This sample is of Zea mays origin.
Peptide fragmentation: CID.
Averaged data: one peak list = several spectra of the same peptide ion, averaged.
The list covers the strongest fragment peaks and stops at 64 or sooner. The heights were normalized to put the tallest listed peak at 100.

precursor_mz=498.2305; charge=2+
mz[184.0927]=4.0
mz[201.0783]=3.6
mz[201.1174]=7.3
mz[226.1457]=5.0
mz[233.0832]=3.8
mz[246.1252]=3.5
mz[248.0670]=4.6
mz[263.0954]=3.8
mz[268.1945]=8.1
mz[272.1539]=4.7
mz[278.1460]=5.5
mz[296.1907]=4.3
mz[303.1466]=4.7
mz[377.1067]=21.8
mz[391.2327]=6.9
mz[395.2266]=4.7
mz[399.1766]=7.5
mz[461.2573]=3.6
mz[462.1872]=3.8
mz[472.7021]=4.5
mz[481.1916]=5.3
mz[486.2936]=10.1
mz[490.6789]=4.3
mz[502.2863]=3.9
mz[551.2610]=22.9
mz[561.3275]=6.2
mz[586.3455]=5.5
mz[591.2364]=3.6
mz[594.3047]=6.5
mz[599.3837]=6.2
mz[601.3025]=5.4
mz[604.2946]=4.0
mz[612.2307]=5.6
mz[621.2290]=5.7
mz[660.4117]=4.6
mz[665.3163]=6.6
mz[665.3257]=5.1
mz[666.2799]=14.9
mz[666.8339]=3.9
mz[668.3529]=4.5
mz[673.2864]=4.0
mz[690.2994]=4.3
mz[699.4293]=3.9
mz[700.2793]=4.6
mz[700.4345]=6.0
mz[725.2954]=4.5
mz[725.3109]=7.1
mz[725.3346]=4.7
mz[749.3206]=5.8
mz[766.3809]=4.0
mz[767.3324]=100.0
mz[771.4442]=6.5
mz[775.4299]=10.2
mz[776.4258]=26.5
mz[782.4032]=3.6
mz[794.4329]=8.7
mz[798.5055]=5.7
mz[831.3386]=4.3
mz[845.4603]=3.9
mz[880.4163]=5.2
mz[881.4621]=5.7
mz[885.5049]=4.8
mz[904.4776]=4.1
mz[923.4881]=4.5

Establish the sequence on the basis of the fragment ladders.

The 2+ precursor ion, m/z 498.2305, has neutral mass 994.446 Da.

y fragments, read from the C-terminus, starting with one water and one proton (19.018):
y2 278.1460: +259.1282 = tentatively C + R, or K + M, order unknown
y3 391.2327: +113.0867 = L/I
y 551.2610: +160.0283 = tentatively C + G, order unknown
y 666.2799: +115.0189 = D
y 767.3324: +101.0525 = T
y 880.4163: +113.0839 = L/I
Difference between MH+ and the last y ion: 115.04 = D

These singly charged ions give only part of the sequence: DLTD[gap 160.0283]L[gap 259.1282]. L is written for L/I.

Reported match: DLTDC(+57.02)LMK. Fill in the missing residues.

Gap 160.0283 -> C(+57.02) (160.031)
Gap 259.1282 -> MK (259.135)
The peptide's calculated mass is 994.446 Da.

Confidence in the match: 99%
Fragment matches:
ion	m/z
y2	278.1460
y3	391.2327
y4	551.2610
y5	666.2799
y6	767.3324
y7	880.4163
y6-18	749.3206
int. TDC(+57.02)	377.1067